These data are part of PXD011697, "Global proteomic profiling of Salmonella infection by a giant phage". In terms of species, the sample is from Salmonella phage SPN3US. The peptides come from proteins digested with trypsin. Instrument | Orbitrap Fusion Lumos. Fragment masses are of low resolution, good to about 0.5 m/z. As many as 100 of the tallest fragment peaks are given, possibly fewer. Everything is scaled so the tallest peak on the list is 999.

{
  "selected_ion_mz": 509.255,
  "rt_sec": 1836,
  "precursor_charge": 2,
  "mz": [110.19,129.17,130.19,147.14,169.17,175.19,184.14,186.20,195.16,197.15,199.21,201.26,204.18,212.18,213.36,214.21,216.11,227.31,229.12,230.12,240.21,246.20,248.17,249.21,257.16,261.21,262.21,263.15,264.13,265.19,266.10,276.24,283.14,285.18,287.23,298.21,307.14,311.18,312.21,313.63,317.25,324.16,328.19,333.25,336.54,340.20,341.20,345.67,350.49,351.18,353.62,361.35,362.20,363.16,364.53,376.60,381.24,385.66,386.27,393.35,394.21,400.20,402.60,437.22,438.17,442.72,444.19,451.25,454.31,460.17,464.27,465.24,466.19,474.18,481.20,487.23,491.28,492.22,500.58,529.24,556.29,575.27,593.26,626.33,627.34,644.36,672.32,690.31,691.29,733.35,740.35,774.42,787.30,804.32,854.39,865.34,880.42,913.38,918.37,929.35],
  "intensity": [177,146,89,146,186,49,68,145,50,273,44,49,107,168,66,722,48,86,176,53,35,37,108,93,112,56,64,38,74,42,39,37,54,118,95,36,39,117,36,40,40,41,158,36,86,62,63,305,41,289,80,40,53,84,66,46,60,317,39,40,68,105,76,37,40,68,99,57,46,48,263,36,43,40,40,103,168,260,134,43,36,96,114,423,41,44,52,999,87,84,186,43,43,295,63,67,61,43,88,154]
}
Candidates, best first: {"VNNPEIM(ox)GK": "99%"}
Elemental formula: C42H72N12O15S
Monoisotopic mass: 1016.4961 Da
Cleavages seen: 8 of 8
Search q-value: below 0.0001
Residues the ladder does not order: none
Marked peaks: y1-H2O 129.17 | y1 147.14 | a2 or y2-H2O 186.20 | b2-NH3 197.15 | y2 204.18 | b2 214.21 | b3-NH3 311.18 | b3 328.19 | y6++ 345.67 | y3 351.18 | y4 464.27 | y4 M+1 465.24 | y5-H2O 575.27 | y5 593.26 | y6-H2O 672.32 | y6 690.31 | y6 M+1 691.29 | y7 804.32 | b8-NH3 854.39 | y8 918.37